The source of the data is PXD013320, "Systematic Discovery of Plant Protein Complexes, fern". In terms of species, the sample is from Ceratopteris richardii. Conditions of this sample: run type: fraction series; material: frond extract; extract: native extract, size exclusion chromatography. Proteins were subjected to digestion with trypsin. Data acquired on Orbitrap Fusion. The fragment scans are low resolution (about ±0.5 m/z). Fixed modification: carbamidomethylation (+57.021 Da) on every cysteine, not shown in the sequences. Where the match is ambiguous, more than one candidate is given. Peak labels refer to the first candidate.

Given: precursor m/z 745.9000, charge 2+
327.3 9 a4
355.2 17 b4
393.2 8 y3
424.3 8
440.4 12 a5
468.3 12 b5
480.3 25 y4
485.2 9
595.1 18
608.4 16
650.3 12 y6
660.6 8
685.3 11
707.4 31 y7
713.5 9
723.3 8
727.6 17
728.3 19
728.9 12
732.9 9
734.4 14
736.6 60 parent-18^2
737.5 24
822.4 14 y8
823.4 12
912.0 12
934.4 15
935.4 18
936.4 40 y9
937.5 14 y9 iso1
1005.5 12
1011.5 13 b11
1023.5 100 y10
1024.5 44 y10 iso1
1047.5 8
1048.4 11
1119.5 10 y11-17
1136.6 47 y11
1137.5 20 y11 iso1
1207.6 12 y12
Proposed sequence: IGLALSNDGGLSFAR (near certain)
Mods: none; Formula: C65H107N19O21; Calculated monoisotopic mass: 1489.7889 Da; Bonds covered: 9 of 14; Protein match: Glycosyl hydrolase family 32 N-terminal domain-containing protein (KP509_33G041100, A0A8T2QNV7); Residues: 82-96; Taxon: Ceratopteris richardii; Observed mass: 1489.785 Da; Order not shown by the fragments: I1-L3, G10-L11, F13-R15